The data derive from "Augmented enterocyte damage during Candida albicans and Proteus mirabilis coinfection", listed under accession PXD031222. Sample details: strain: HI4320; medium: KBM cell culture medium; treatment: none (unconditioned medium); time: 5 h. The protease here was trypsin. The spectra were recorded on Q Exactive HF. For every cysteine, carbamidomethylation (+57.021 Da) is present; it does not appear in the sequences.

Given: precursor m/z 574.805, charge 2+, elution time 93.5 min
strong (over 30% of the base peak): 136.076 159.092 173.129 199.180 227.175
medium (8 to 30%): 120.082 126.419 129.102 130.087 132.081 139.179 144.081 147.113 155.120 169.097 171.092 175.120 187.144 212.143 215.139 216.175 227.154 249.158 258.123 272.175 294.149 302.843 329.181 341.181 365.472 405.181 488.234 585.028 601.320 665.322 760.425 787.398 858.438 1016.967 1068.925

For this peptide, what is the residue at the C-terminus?
K, lysine.

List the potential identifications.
{"LLAWLEEM[Oxidation]K": "confident"}

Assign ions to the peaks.
199.180 a2
227.175 b2
159.092 immonium W
129.102 y1-H2O
601.320 y5-CH4SO
147.113 y1
294.149 y2
858.438 y7-CH4SO
665.322 y5
787.398 y6-CH4SO
405.181 y3-H2O
488.234 y4-CH4SO
130.087 y1-NH3

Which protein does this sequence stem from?
Aldehyde-alcohol dehydrogenase (adhE, B4EXR9, Proteus mirabilis), residues 798 to 806.